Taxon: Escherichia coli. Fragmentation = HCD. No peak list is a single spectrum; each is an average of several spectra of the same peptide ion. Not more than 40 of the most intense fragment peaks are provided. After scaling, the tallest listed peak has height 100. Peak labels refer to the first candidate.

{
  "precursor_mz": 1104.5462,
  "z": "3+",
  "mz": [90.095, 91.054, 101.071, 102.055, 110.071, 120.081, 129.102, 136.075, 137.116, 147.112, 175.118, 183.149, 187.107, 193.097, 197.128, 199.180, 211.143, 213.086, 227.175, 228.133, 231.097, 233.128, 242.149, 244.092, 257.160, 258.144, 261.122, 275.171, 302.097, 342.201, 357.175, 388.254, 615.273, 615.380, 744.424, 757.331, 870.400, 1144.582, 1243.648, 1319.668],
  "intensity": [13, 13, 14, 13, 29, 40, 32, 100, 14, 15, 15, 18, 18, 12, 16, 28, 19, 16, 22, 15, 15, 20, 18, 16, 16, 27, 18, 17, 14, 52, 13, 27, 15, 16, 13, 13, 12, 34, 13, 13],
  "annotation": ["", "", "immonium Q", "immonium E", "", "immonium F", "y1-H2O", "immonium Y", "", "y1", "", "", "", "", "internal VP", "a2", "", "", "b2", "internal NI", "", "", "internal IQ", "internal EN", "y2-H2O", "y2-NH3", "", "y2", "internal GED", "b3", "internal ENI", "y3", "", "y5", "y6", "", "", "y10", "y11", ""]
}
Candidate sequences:
1. LLDVPFTM(ox)ADATTLT(ac)EAGYVGEDVENIIQK | high, 90%
Mods: oxidation on M8 and acetylation on T15 | Chemical formula: C146H231N33O52S | Monoisotopic mass: 3310.6167 Da | Cleavages seen: 9 of 29 | Protein: ATP-dependent Clp protease ATP-binding subunit ClpX (clpX, P0A6H1) | Residues: 135-164